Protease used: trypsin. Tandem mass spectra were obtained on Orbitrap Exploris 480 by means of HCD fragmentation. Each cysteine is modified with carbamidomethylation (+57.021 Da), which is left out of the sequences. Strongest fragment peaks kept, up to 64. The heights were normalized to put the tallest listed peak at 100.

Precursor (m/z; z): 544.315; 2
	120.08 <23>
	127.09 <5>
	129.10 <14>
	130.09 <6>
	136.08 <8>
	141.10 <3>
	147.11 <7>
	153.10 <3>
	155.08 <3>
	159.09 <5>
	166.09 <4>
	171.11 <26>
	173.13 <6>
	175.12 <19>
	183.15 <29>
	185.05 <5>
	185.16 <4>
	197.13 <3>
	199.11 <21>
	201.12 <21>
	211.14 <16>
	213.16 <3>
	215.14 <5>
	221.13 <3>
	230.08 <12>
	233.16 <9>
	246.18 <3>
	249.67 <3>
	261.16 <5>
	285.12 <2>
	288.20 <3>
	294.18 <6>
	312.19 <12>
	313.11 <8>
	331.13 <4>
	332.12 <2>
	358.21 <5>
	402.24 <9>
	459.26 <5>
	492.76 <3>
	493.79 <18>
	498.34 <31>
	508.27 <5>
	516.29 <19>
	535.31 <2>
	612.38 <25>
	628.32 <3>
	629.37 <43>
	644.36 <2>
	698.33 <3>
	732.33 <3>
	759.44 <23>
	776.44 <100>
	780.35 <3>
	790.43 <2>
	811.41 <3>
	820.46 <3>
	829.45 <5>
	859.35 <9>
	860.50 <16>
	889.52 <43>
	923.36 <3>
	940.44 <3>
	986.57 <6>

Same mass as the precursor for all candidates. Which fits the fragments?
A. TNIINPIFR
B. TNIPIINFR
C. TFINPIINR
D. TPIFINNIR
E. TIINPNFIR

Option D, TPIFINNIR.

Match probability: 99%
Assigned peaks: imm(F) at 120.08 | a2 at 171.11 | y1 at 175.12 | internal PI-CO at 183.15 | b2 at 199.11 | internal PI at 211.14 | internal IF-CO at 233.16 | internal IF at 261.16 | y2 at 288.20 | b3-H2O at 294.18 | b3 at 312.19 | internal PIF at 358.21 | b4 at 459.26 | y8 2+ at 493.79 | y4 at 516.29 | parent-H2O 2+ at 535.31 | y5 at 629.37 | y6 at 776.44 | y7 at 889.52 | y8 at 986.57